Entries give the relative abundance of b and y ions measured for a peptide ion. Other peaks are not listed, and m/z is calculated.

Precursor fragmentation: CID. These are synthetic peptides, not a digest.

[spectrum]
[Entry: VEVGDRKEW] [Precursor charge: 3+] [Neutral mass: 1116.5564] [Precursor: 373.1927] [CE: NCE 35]
Product m/z  intensity  Ion
205.097  2  y1
229.118  22  b2
309.672  6  y4²⁺
328.187  2  b3
334.140  1  y2
367.185  10  y5²⁺
385.208  1  b4
392.719  1  b7²⁺
395.696  12  y6²⁺
445.230  100  y7²⁺
462.235  1  y3
509.751  34  y8²⁺
618.336  1  y4
656.336  1  b6
733.363  1  y5
784.431  1  b7
790.384  1  y6

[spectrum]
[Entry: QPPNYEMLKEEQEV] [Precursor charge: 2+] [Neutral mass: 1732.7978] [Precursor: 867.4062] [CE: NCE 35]
Product m/z  intensity  Ion
247.129  1  y2
375.187  13  y3
437.214  1  b4
503.250  1  y8²⁺
504.230  15  y4
551.273  1  b9²⁺
633.273  20  y5
649.303  3  y10²⁺
680.316  4  b11²⁺
706.324  2  y11²⁺
729.320  4  b6
744.345  16  b12²⁺
754.851  53  y12²⁺
761.368  100  y6
803.377  47  y13²⁺
808.867  21  b13²⁺
860.361  4  b7
874.452  17  y7
973.445  16  b8
1005.492  45  y8
1101.540  3  b9
1134.535  64  y9
1230.582  2  b10
1297.598  11  y10
1359.625  3  b11
1487.683  1  b12
1508.694  15  y12

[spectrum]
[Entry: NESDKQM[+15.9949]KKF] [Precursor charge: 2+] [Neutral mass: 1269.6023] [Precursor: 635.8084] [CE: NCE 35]
Product m/z  intensity  Ion
244.093  1  b2
287.627  1  b5²⁺
294.181  3  y2
331.125  1  b3
349.189  1  y5²⁺
413.236  1  y6²⁺
422.276  3  y3
425.174  2  b7²⁺
446.152  2  b4
489.221  4  b8²⁺
514.266  2  y8²⁺
553.269  100  b9²⁺
569.312  5  y4
574.247  5  b5
697.370  1  y5
702.305  1  b6
825.465  1  y6
849.341  1  b7
940.492  1  y7
977.436  5  b8
1027.524  1  y8
1105.531  12  b9

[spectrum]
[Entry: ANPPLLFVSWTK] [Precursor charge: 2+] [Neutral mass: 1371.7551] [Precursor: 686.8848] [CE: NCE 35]
Product m/z  intensity  Ion
248.160  1  y2
283.140  1  b3
380.193  1  b4
384.208  1  y6²⁺
434.240  1  y3
493.277  1  b5
497.292  1  y8²⁺
521.272  2  y4
594.345  100  y10²⁺
606.361  1  b6
620.340  2  y5
651.366  2  y11²⁺
753.429  1  b7
767.409  2  y6
852.498  1  b8
880.493  1  y7
939.530  1  b9
993.577  1  y8
1090.630  3  y9
1125.609  1  b10
1187.682  5  y10
1226.657  1  b11
1301.725  1  y11

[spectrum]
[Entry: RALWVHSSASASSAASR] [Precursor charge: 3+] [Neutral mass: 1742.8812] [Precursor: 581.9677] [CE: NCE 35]
Product m/z  intensity  Ion
167.098  1  y3²⁺
171.118  2  b3²⁺
175.119  12  y1
228.146  7  b2
246.132  3  y5²⁺
262.151  5  y2
264.158  5  b4²⁺
289.648  4  y6²⁺
325.167  5  y7²⁺
333.188  12  y3
341.230  12  b3
368.683  31  y8²⁺
382.222  84  b6²⁺
404.201  30  y9²⁺
404.225  30  y4
425.738  81  b7²⁺
469.254  43  b8²⁺
491.233  39  y11²⁺
491.257  39  y5
504.772  61  b9²⁺
527.309  19  b4
548.288  46  b10²⁺
559.763  86  y12²⁺
578.289  18  y6
609.297  7  y13²⁺
626.377  78  b5
627.323  41  b12²⁺
649.326  50  y7
670.839  16  b13²⁺
702.337  16  y14²⁺
706.357  15  b14²⁺
736.358  72  y8
758.879  34  y15²⁺
763.436  51  b6
785.392  15  b16²⁺
794.397  30  y16²⁺
807.396  40  y9
850.468  21  b7
894.428  47  y10
937.500  100  b8
981.460  43  y11
1008.537  4  b9
1095.569  1  b10
1118.518  1  y12
1253.639  1  b12

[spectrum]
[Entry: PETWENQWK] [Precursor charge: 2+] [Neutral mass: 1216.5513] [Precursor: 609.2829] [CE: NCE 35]
Product m/z  intensity  Ion
227.103  25  b2
288.150  3  y4²⁺
328.150  13  b3
333.192  10  y2
352.672  1  y5²⁺
461.251  3  y3
496.235  7  y7²⁺
514.230  4  b4
560.757  2  y8²⁺
575.294  26  y4
643.272  9  b5
704.336  28  y5
757.315  2  b6
885.374  6  b7
890.416  35  y6
991.463  100  y7
1071.453  6  b8
1120.506  13  y8

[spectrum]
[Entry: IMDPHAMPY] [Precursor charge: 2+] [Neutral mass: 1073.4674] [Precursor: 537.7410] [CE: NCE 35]
Product m/z  intensity  Ion
182.081  24  y1
245.132  19  b2
279.134  95  y2
309.639  1  y5²⁺
333.157  1  b6²⁺
358.165  2  y6²⁺
360.159  18  b3
398.678  4  b7²⁺
410.174  10  y3
415.679  3  y7²⁺
447.204  30  b8²⁺
457.212  2  b4
481.199  14  y8²⁺
481.212  14  y4
594.270  9  b5
618.270  9  y5
665.308  10  b6
715.323  49  y6
796.348  100  b7
830.350  86  y7
893.401  10  b8
961.391  14  y8

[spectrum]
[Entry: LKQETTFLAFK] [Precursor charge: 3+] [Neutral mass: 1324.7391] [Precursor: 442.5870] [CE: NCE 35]
Product m/z  intensity  Ion
147.113  4  y1
183.113  1  y3²⁺
239.655  14  y4²⁺
242.186  8  b2
250.147  2  b4²⁺
294.181  12  y2
300.671  27  b5²⁺
313.189  41  y5²⁺
351.195  20  b6²⁺
363.713  22  y6²⁺
365.218  77  y3
370.245  3  b3
414.237  8  y7²⁺
424.729  31  b7²⁺
478.302  100  y4
481.271  11  b8²⁺
499.287  8  b4
516.790  6  b9²⁺
542.787  7  y9²⁺
590.324  4  b10²⁺
600.335  12  b5
606.835  17  y10²⁺
625.371  87  y5
701.383  23  b6
726.419  30  y6
827.466  1  y7
848.451  11  b7
956.509  1  y8
961.535  1  b8
1032.572  1  b9

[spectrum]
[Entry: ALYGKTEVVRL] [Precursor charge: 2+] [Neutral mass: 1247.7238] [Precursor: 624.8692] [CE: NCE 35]
Product m/z  intensity  Ion
185.128  2  b2
267.158  1  b5²⁺
288.203  5  y2
308.195  1  y5²⁺
317.682  1  b6²⁺
348.192  4  b3
358.719  1  y6²⁺
382.203  1  b7²⁺
387.271  7  y3
405.213  5  b4
422.766  7  y7²⁺
431.737  1  b8²⁺
451.277  12  y8²⁺
481.271  1  b9²⁺
486.340  13  y4
532.809  100  y9²⁺
533.308  100  b5
559.322  22  b10²⁺
589.351  12  y10²⁺
615.382  34  y5
634.356  3  b6
716.430  63  y6
763.398  4  b7
844.525  13  y7
862.467  3  b8
901.547  32  y8
961.535  4  b9
1064.610  15  y9
1117.636  1  b10
1177.694  1  y10

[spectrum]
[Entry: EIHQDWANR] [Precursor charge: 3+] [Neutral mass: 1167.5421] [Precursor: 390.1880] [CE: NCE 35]
Product m/z  intensity  Ion
145.085  1  y2²⁺
175.119  27  y1
180.603  2  y3²⁺
243.134  10  b2
273.643  9  y4²⁺
289.162  85  y2
312.143  13  b5²⁺
331.156  9  y5²⁺
360.199  100  y3
380.193  8  b3
395.186  4  y6²⁺
405.182  11  b6²⁺
463.715  7  y7²⁺
497.723  5  b8²⁺
508.251  3  b4
520.257  13  y8²⁺
546.278  18  y4
623.278  8  b5
661.305  1  y5
809.358  1  b6

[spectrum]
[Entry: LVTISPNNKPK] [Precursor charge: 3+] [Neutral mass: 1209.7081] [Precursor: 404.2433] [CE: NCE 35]
Product m/z  intensity  Ion
122.586  1  y2²⁺
147.113  1  y1
186.634  12  y3²⁺
213.160  100  b2
243.655  1  y4²⁺
244.166  7  y2
300.677  1  y5²⁺
314.207  8  b3
349.203  16  y6²⁺
372.261  4  y3
392.719  81  y7²⁺
427.292  1  b4
449.261  1  y8²⁺
484.282  1  b9²⁺
486.303  8  y4
499.785  6  y9²⁺
514.324  2  b5
532.809  5  b10²⁺
549.319  43  y10²⁺
600.346  1  y5
611.376  1  b6
697.399  4  y6
725.419  1  b7
784.431  5  y7
839.462  1  b8
897.515  1  y8
967.557  1  b9